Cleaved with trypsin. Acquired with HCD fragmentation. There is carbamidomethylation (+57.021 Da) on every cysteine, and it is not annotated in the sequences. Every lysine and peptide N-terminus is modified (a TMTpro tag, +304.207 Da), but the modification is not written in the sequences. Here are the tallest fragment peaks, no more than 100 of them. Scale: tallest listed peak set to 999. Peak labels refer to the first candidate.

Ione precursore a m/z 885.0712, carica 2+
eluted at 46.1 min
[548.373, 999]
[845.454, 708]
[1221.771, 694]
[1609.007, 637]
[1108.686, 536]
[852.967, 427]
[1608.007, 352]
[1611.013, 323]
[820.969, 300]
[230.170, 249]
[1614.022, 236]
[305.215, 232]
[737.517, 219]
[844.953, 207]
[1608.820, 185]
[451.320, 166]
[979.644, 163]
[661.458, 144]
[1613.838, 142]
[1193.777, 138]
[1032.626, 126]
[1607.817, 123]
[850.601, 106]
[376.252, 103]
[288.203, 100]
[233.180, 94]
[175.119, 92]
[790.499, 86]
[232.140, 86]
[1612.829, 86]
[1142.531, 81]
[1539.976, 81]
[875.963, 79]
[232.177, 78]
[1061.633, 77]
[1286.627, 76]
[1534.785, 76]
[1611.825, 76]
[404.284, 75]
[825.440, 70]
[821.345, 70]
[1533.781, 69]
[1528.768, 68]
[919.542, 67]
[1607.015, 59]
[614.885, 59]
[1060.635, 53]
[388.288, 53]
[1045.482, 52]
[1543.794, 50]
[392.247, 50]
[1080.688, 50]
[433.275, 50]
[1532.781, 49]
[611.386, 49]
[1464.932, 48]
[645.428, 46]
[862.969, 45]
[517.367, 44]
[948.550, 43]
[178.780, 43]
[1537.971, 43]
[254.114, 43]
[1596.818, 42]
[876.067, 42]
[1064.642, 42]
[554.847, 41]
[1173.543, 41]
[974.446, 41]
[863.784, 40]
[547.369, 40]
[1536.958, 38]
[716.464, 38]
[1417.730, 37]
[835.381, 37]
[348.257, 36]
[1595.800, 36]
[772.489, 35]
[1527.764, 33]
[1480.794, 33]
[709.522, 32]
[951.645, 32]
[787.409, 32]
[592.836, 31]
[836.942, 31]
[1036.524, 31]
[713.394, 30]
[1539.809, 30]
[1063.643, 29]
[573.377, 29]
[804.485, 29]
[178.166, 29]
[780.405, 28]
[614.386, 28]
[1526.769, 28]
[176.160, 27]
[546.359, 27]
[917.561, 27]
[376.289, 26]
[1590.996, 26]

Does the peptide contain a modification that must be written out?
No.

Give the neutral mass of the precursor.
1768.128 Da, where the mass equals 2 times (m/z − 1.00728).

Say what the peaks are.
305.215 whole tag; 451.320 y1; 548.373 y2; 554.847 b4^2+; 611.386 b5^2+; 661.458 y3; 709.522 a1; 737.517 b1; 772.489 y4-H2O; 790.499 y4; 850.601 b2; 876.067 parent-H2O^2+; 919.542 y5; 951.645 a3; 979.644 b3; 1032.626 y6; 1080.688 a4; 1108.686 b4; 1193.777 a5; 1221.771 b5

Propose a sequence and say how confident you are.
  KLEEIPK [99%]

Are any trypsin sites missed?
It contains 1, located after K1.

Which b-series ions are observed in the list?
b1, b2, b3, b4 and b5.